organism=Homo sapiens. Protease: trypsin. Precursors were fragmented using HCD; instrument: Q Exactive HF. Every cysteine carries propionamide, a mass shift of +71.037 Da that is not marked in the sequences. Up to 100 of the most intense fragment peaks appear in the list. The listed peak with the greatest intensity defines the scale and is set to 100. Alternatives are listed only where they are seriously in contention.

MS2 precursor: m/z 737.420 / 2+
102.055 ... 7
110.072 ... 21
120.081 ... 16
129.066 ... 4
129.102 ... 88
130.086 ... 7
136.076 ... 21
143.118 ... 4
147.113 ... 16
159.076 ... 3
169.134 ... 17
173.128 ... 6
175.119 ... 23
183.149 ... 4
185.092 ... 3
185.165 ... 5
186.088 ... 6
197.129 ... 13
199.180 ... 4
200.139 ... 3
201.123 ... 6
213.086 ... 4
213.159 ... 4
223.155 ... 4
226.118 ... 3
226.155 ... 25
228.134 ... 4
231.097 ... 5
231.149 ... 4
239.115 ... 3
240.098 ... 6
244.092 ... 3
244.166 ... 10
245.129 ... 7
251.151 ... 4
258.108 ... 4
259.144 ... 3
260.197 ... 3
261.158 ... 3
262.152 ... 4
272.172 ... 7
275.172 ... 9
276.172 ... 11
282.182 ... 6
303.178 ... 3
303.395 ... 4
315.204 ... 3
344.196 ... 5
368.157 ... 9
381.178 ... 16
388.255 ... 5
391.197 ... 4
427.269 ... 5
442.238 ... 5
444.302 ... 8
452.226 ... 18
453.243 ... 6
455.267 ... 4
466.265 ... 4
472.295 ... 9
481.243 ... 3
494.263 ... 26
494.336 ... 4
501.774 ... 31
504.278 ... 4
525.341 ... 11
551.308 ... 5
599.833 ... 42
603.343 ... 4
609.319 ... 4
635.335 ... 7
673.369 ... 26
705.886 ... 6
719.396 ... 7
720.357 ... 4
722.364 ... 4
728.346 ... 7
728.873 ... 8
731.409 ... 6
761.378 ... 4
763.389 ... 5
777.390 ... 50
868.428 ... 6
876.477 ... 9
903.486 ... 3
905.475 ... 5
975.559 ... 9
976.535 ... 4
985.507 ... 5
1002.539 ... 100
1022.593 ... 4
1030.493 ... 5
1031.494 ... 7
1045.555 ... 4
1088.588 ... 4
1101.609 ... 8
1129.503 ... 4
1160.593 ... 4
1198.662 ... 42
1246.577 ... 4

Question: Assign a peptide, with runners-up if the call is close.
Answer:
  KFPVPKPIDYNR | 0.99

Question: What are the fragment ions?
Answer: [(120.081, "imm(F)"), (136.076, "imm(Y)"), (169.134, "internal-PV-CO"), (175.119, "y1"), (197.129, "internal-PV"), (226.155, "internal-PK"), (245.129, "internal-FP"), (259.144, "b2-NH3"), (276.172, "b2"), (344.196, "internal-FPV"), (452.226, "y3"), (453.243, "y7²⁺"), (455.267, "b4-NH3"), (472.295, "b4"), (501.774, "y8²⁺"), (551.308, "y9²⁺"), (599.833, "y10²⁺"), (673.369, "y11²⁺"), (777.390, "y6"), (985.507, "y8-NH3"), (1002.539, "y8"), (1101.609, "y9"), (1198.662, "y10")]